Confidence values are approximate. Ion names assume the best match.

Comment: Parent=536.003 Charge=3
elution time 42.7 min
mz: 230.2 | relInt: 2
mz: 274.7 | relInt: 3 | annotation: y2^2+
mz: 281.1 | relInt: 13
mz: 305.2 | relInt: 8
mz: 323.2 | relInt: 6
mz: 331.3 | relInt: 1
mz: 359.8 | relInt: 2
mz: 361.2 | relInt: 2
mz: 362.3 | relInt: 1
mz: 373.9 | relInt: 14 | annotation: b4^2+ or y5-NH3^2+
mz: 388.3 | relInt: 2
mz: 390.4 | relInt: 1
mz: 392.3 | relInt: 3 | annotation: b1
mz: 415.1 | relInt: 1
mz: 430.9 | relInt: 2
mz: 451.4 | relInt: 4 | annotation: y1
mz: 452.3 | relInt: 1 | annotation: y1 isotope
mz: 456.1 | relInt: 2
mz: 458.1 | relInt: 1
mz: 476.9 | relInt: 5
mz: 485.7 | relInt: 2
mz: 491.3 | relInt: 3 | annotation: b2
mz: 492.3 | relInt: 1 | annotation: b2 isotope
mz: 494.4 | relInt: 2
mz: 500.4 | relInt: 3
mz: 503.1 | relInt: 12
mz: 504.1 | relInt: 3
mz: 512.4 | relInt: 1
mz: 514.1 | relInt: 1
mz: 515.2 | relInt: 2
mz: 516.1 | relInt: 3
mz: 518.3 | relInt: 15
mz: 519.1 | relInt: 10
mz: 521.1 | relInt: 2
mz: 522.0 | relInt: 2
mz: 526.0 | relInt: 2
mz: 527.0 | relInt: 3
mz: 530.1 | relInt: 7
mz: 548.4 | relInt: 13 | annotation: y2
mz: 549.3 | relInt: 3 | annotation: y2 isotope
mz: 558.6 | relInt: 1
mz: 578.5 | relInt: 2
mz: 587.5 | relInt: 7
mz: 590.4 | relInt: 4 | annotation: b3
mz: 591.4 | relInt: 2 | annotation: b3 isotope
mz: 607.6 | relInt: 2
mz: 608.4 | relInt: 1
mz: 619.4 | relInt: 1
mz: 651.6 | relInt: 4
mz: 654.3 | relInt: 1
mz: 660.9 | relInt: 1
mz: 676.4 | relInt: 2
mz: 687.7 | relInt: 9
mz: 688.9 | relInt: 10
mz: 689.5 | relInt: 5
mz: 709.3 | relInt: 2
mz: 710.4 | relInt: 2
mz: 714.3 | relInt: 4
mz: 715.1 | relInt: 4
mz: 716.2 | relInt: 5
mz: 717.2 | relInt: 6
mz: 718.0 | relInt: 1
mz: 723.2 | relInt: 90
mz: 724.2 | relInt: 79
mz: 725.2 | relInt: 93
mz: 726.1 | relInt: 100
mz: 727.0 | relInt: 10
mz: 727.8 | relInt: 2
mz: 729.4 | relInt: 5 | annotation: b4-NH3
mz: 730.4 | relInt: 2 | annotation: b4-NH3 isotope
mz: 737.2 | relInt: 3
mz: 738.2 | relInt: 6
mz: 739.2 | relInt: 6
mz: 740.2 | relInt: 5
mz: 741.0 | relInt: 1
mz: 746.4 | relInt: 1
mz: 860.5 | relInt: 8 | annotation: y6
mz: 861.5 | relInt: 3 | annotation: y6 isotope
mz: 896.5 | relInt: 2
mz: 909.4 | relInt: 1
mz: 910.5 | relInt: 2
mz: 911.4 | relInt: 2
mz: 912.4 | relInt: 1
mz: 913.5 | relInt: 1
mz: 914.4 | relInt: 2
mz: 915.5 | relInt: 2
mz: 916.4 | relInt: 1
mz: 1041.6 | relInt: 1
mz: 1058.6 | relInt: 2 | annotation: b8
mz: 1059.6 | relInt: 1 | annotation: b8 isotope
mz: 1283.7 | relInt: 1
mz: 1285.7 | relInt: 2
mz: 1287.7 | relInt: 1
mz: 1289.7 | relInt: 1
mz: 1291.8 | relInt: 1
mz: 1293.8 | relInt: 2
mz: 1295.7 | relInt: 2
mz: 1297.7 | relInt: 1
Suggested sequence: (+304.21)-SVVRPSGAPK(+304.21) - 90%
Mods: a TMTpro tag on the N-terminus and a TMTpro tag on K10
Molecular formula: C59[13C]14H126N16[15N]4O19
Monoisotopic mass: 1604.9859 Da
Bond coverage: 6 of 9
Protein's organism: Rattus norvegicus

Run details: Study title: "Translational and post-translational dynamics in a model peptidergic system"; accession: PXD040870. The sample originates from Rattus norvegicus. Experimental condition: strain: Sprague Dawley; material: supraoptic nucleus (neuronal cell bodies); group: treatments mixed within TMT plex: control and 48 h water deprivation; fraction: 12. Peptides were produced with trypsin as the protease. MS instrument: Orbitrap Fusion Lumos | fragmentation: CID. Fragments were measured at unit resolution, so match them within 0.5 m/z.